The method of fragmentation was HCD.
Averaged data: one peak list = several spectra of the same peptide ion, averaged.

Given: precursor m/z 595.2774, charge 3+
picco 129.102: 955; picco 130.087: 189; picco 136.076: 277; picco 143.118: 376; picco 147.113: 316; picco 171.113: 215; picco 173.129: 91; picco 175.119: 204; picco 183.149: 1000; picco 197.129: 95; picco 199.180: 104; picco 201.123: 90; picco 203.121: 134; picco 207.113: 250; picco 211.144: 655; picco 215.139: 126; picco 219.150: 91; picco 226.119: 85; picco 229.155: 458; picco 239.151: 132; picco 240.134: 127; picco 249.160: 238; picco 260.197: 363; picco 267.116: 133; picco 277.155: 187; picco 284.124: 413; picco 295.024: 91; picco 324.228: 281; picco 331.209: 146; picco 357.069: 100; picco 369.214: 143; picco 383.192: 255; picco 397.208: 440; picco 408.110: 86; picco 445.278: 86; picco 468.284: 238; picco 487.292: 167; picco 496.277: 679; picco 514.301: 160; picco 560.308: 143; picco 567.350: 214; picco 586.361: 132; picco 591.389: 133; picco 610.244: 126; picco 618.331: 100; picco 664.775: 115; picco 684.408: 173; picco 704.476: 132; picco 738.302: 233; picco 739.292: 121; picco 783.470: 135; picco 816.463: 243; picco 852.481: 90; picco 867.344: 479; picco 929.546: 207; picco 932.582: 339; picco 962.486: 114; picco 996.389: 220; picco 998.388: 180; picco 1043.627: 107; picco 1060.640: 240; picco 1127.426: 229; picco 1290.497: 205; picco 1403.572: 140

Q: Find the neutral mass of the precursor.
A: 1782.810 Da, from (m/z − 1.00728) × 3.

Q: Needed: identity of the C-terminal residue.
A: Arginine, R.

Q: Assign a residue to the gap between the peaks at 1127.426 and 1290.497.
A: The gap amounts to 163.071; the matching residue is tyrosine (Y) at residue mass 163.063.

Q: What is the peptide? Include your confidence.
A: VAPILYMEGAC[+305.0682]GVR
Reliability: almost certain

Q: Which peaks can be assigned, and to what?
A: 136.076 imm(Y), 143.118 a2, 171.113 b2, 175.119 y1, 331.209 y3, 739.292 y4, 867.344 y6, 996.389 y7, 1127.426 y8, 1290.497 y9, 1403.572 y10

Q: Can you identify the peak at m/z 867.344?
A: The peak at m/z 867.344 belongs to y6, i.e. the last 6 residues (GACGVR), charge 1+.